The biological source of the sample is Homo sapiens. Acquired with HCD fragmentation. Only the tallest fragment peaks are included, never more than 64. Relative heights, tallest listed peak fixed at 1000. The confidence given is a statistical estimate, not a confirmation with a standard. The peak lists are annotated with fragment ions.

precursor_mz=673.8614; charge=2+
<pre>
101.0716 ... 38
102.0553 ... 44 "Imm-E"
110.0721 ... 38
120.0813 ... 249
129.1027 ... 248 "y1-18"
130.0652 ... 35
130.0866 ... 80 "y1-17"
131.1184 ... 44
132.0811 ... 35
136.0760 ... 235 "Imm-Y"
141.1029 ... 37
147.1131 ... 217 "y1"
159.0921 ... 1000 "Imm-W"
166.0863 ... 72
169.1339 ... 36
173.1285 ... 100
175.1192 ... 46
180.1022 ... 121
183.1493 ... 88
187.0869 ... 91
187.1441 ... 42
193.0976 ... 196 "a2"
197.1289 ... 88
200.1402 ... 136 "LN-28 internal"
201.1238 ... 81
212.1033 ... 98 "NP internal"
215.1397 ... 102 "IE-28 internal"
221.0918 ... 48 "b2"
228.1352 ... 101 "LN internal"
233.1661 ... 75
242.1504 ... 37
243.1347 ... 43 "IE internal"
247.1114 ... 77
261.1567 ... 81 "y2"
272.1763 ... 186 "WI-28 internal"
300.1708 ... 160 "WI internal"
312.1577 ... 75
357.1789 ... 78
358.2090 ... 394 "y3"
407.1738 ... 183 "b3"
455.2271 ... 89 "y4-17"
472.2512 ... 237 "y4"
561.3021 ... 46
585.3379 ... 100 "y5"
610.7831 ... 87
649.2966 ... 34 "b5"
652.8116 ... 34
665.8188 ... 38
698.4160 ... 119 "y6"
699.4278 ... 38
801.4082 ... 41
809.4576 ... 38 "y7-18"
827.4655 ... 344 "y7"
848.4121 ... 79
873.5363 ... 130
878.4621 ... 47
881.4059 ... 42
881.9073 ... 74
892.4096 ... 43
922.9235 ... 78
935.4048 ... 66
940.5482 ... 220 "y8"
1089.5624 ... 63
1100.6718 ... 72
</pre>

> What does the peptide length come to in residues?
The peptide has 11 residues.

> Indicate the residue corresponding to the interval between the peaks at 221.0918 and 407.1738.
Delta = 186.0820; match: tryptophan (W) (residue mass 186.0793).

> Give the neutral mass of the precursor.
With 1.00728 as the proton mass, (m/z − 1.00728) × 2 = 1345.708 Da.

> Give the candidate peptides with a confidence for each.
1. GYWIEILNPNK (99%)

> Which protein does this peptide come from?
Lactoylglutathione lyase (GLO1, Q04760), residues 169 to 179.

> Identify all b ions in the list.
b2, b3 and b5.

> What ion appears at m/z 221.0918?
m/z: 221.0918 | Ion: b2 | Description: the first 2 residues (GY), charge 1+

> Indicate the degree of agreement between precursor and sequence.
Computed m/z 673.8588, giving +3.9 ppm error.